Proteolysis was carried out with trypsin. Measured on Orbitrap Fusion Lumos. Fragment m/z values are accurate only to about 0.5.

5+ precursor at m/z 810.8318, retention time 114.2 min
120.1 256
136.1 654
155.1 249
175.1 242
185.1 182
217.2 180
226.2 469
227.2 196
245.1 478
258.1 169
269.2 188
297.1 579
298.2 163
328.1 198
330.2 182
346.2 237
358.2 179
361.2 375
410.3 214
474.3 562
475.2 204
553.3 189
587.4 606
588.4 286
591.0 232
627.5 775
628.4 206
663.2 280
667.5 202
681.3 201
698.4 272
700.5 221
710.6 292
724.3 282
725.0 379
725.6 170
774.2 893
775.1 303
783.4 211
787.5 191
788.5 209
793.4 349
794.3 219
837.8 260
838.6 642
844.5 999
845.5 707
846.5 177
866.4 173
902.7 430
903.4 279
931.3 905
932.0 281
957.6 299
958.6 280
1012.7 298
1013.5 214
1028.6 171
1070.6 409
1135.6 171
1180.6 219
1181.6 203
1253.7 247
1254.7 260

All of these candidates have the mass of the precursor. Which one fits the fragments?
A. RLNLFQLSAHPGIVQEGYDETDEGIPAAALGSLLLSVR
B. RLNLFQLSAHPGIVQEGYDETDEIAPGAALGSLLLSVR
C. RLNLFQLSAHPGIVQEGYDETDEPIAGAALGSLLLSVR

Candidate B.

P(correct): 0.99
Interpreted peaks: 844.5 y8, 931.3 b17 2+, 774.2 b14 2+, 627.5 y13 2+, 136.1 imm(Y), 587.4 y5, 474.3 y4, 902.7 b16 2+, 361.2 y3, 957.6 y9, 1012.7 b18 2+, 588.4 y5 M+1, 724.3 b13 2+, 663.2 y14 2+, 120.1 imm(F), 1253.7 y13, 175.1 y1, 591.0 b10 2+, 700.5 y6, 1180.6 b10, 475.2 y4 M+1, 1181.6 b10 M+1, 787.5 y7, 1028.6 y10